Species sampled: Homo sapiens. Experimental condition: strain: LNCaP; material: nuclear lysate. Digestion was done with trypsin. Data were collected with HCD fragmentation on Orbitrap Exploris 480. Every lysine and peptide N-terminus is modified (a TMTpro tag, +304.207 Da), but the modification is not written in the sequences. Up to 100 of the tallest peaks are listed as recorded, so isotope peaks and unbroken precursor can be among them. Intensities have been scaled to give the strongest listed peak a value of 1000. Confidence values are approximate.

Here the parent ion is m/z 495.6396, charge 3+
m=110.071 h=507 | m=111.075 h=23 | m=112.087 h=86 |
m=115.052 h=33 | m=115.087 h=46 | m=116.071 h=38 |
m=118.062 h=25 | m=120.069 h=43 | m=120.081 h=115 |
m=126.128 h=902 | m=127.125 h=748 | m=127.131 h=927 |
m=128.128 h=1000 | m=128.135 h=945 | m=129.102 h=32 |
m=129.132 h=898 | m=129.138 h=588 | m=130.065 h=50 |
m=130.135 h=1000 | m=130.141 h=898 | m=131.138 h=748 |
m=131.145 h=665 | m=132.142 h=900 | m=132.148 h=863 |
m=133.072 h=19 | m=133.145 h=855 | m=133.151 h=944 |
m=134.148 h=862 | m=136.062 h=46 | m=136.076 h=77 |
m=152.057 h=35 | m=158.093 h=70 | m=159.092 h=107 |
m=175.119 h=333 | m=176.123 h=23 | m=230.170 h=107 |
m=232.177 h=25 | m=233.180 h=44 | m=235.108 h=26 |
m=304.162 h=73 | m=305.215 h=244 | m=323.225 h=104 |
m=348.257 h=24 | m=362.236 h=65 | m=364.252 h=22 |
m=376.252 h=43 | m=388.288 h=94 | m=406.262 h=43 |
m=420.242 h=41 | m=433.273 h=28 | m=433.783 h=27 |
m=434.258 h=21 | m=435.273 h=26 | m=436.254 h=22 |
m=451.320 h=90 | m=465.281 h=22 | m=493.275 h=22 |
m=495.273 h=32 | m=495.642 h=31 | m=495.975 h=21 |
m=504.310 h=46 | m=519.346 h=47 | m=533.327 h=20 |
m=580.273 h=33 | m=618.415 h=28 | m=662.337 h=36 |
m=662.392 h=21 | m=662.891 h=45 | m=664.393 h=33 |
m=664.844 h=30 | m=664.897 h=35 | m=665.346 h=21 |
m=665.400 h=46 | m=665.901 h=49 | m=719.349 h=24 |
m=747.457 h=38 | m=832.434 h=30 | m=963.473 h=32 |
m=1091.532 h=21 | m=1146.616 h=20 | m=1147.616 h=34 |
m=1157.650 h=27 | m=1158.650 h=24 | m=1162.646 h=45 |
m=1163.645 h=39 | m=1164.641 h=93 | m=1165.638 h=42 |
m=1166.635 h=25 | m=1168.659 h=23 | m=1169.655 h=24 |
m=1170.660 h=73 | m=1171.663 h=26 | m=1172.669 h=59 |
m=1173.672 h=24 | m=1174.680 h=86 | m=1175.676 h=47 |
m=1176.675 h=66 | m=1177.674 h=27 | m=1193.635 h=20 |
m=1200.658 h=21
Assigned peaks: y1 (175.12) | y4^2 (434.26) | b1 (406.26) | b2 (519.35) | b3 (618.42) | b4 (747.46) | y1-NH3 (158.09) | prec^3 (495.64) | R-NH3 immonium (112.09) | whole tag (305.22) | reporter (126.13) | reporter (127.13) | reporter (127.13) | reporter (128.13) | reporter (128.14) | reporter (129.13) | reporter (129.14) | reporter (130.14) | reporter (130.14) | reporter (131.14) | reporter (131.15) | reporter (132.14) | reporter (132.15) | reporter (133.15) | reporter (133.15) | reporter (134.15) | y1 isotope (176.12) | prec^3 isotope (495.98)
First choice: TLVEMKR (0.90)
Elemental formula: C53[13C]14H119N13[15N]4O17S
Calculated monoisotopic mass: 1483.9042 Da
Backbone bonds with an ion: 5 of 6
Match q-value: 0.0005
Protein match: KxDL motif-containing protein 1 (KXD1, Q9BQD3)
Location: 69-75
Protein's organism: Homo sapiens
Order taken from the database: M5-K6